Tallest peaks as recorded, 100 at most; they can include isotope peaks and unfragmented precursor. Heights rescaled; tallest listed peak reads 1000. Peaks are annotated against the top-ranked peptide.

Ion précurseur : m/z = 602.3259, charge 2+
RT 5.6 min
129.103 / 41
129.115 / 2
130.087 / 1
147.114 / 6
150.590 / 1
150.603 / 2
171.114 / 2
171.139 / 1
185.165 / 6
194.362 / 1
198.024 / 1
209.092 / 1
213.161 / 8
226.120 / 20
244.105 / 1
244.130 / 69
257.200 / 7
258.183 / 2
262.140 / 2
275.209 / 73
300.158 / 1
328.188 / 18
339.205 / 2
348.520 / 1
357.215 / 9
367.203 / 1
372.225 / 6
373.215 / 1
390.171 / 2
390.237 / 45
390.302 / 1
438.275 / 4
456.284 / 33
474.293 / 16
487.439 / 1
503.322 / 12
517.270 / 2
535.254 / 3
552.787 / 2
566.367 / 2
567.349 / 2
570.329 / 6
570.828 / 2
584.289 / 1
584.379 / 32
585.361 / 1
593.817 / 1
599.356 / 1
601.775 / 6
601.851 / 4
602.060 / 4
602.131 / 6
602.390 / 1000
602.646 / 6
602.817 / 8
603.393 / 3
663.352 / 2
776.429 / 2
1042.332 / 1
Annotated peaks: 147.114 y1; 535.254 y5; 663.352 y6; 776.429 y7; 517.270 y9^2; 552.787 y10^2; 171.114 b2; 300.158 b3; 129.103 y1-H2O; 130.087 y1-NH3; 599.356 y6-CH4SO; 570.329 p-CH4SO^2; 593.817 p-NH3^2; 570.828 p-CH4SO^2+i
Best match: VAEQLKPSGM(ox)K (confidence 90%)
Mods: oxidation on M10
Formula: C51H90N14O17S
Matched intensity: 5%
Cleavages seen: 7 of 10
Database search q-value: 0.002
From protein: N-acetylmuramoyl-L-alanine amidase (DEACI_0509, A0A8S0Y1S1)

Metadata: The sample material stems from Acididesulfobacillus acetoxydans. The sample: strain: DSM 29876; material: cells; medium: anoxic basal medium with glycerol and yeast extract; time: mid-exponential phase; treatment: sulfate as electron acceptor (20 mM sulfate). Cleavage enzyme: trypsin. Acquisition details: instrument Orbitrap Exploris 480, fragmentation HCD.